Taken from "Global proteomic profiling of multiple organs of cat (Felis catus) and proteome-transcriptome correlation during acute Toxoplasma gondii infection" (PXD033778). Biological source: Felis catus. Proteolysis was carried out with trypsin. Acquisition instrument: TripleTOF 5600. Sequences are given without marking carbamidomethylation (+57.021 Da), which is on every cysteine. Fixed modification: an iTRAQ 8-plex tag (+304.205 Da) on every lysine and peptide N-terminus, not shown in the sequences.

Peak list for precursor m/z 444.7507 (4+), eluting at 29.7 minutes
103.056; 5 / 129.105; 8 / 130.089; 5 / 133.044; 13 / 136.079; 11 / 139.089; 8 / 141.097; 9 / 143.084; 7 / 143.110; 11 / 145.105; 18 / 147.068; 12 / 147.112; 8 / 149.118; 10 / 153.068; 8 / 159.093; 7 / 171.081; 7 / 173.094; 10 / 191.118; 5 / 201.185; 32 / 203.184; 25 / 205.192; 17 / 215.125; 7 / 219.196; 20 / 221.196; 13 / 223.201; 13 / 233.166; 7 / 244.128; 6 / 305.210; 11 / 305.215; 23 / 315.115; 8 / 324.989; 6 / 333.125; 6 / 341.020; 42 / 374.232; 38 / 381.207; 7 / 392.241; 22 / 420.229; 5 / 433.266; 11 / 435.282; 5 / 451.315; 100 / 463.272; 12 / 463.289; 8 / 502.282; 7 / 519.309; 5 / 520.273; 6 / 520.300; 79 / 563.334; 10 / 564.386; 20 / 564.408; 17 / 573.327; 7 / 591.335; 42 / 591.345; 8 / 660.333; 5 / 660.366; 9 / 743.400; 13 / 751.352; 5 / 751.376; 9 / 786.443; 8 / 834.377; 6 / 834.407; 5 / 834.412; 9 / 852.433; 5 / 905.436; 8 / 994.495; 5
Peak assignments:
y1 451.315
y2 564.408
b1 392.241
b2 463.289
b3 520.300
b4 591.345
b5 751.376
b6 852.433
b8 994.495
b4-18 573.327
b6-18 834.407
b7-18 905.436
a2 435.282
int. ACT-18 315.115
int. ACT 333.125
C(cam) immonium 133.044
whole tag 305.215
Top hit: SAGACTAAAFLK, secure
Chemical formula: C64[13C]14H130N20[15N]2O22S; Precursor mass error: -7.0 ppm; Share of listed intensity explained: 37%; Bond coverage: 9 of 11; Source protein: Cytosol aminopeptidase (LAP3, A0ABI7ZES9); Observed mass: 1774.974 Da; Order not shown by the fragments: A9-F10